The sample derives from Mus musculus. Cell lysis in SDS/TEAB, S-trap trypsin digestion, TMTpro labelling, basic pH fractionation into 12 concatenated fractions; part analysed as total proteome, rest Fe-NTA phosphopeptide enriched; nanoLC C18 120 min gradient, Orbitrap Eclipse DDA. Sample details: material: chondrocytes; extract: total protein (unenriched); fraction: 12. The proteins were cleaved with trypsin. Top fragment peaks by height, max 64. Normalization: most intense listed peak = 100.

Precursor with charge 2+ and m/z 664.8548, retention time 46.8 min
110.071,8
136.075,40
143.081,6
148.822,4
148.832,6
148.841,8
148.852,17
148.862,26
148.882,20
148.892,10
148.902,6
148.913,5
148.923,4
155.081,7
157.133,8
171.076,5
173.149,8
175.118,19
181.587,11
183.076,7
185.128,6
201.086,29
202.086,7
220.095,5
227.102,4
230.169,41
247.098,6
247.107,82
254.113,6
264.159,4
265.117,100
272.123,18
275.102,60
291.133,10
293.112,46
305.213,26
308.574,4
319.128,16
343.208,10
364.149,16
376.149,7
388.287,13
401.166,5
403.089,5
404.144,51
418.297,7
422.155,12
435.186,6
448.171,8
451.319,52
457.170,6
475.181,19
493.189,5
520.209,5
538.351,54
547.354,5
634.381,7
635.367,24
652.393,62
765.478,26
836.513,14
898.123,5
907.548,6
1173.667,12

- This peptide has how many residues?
  Residue count: 9.

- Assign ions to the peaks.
  y1 +K[+304.2071] 451.319, y2 +S 538.351, y3 +N 652.393, y4 +L 765.478, y5 +A 836.513, y6 +A 907.548, b2 +EY 293.112, b3 +E 422.155, b4 +A 493.189, y3-H2O 634.381, y3-NH3 635.367, b2-H2O 275.102, b3-H2O 404.144, b4-H2O 475.181, a2 265.117, int(AA) 143.081, int(AL-CO) 157.133, int(EA-H2O) 183.076, int(AL) 185.128, int(EA) 201.086, int(EAA-H2O) 254.113, int(EAA) 272.123, int(YEA) 364.149, int(YEAA) 435.186, imm(Y) 136.075, whole tag 305.213

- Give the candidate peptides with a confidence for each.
  EYEAALNSK[+304.2071]
Confidence in the match: 99%

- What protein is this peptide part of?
  Lamin-B1 (Lmnb1, P14733), residues 138 to 146.

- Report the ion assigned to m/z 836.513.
  For m/z 836.513, the assignment is y5: the last 5 residues (ALNSK), charge 1+.

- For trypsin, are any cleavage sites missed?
  Count: 0.

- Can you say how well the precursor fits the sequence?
  The computed m/z is 664.8545; the error is therefore +0.5 ppm.